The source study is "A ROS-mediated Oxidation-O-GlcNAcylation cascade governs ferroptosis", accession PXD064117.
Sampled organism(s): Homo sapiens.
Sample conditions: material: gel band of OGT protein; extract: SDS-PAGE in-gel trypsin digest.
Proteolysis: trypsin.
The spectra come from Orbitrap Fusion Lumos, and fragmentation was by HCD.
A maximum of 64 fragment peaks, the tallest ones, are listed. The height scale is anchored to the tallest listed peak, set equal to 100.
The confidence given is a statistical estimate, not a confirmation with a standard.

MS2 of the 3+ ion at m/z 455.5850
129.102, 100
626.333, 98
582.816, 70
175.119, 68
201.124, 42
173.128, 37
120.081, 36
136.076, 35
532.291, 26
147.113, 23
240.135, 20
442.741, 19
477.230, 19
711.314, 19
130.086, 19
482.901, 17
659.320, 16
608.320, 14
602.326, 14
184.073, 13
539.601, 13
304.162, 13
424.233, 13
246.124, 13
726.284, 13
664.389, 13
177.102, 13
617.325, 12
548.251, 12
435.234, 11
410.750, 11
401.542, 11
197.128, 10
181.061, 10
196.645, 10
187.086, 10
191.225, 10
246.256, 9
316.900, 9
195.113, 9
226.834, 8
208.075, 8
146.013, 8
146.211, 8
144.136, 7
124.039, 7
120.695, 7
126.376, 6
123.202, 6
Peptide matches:
1. LSTQDRPAAIHR [0.99]
PTMs: none | Formula: C57H97N21O18 | Error: +0.8 ppm | Share of listed intensity explained: 40% | Cleavages seen: 6 of 11 | Protein: Protein cordon-bleu (COBL, O75128) | Species: Homo sapiens
Marked peaks:
  173.128 a2
  175.119 y1
  201.124 b2
  240.135 internal PAA
  410.750 y7²⁺
  532.291 y9²⁺
  582.816 y10²⁺
  617.325 y11-H2O²⁺
  626.333 y11²⁺
  664.389 y6